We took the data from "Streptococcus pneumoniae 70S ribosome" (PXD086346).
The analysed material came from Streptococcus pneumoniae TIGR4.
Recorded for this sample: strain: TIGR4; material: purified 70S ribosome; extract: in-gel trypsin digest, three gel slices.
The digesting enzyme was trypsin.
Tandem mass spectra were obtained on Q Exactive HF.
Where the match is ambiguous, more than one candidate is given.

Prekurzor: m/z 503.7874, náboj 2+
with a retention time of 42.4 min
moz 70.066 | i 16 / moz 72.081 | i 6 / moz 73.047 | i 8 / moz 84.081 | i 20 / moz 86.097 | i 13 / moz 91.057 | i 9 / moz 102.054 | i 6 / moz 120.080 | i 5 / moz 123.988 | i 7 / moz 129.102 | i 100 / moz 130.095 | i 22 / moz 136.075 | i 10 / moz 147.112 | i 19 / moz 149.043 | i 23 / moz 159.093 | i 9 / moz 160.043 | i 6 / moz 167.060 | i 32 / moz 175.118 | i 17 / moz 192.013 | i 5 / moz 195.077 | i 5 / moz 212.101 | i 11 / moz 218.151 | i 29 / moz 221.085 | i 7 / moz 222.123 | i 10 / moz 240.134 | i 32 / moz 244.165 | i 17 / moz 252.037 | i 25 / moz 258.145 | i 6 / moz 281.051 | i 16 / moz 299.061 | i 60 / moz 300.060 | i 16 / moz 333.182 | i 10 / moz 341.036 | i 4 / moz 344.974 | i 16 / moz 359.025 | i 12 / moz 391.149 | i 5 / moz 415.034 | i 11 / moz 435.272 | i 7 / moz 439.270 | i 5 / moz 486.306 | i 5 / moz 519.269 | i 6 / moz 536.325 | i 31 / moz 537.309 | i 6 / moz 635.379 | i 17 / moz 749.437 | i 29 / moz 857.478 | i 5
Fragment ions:
175.118  y1
435.272  y3
536.325  y4
635.379  y5
749.437  y6
439.270  y7²⁺
258.145  b2
240.134  b2-H2O
102.054  a1
72.081  imm. V
84.081  imm. K-NH3
86.097  imm. L/I
120.080  imm. F
Candidate sequences:
#1 EKNVTFIR [99%]
Chemical formula: C45H75N13O13; Precursor mass error: -0.5 ppm; Share of listed intensity explained: 26%; Backbone bonds with an ion: 6 of 7; Protein match: Glutamine synthetase (glnA, A0A0H2UNQ5); Protein's organism: Streptococcus pneumoniae; Observed mass: 1005.560 Da; Stretches of unproven order: F6-I7